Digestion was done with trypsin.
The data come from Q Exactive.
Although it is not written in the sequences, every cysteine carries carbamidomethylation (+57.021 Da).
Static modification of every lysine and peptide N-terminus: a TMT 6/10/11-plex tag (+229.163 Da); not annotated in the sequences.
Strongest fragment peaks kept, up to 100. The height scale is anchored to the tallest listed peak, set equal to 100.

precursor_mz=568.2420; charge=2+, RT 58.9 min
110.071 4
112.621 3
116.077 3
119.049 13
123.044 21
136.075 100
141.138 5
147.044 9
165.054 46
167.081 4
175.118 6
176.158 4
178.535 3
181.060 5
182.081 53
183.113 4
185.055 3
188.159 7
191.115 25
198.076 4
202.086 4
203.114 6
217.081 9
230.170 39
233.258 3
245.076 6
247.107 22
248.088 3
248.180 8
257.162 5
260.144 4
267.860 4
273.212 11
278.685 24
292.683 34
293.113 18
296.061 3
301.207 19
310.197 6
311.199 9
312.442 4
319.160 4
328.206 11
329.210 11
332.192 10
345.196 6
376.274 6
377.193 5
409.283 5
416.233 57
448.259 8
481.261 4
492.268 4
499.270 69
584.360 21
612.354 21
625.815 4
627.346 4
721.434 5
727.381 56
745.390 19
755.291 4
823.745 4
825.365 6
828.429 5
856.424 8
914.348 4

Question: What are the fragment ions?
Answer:
y(1) +Y	182.081
b(1) +A	301.207
b(2) +D	416.233
b(5) +T[Phospho]LD	825.365
y(2)-H2O	293.113
b(3)-H3PO4	499.270
b(4)-H3PO4	612.354
b(5)-H3PO4	727.381
b(6)-H3PO4	856.424
a(1)	273.212
int. DE-CO	217.081
int. DE	245.076
imm(Y)	136.075
cleaved tag	230.170

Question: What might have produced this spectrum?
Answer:
1. ADT[Phospho]LDEY (99%)

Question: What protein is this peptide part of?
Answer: U6 snRNA-associated Sm-like protein LSm1 (LSM1, O15116), residues 127 to 133.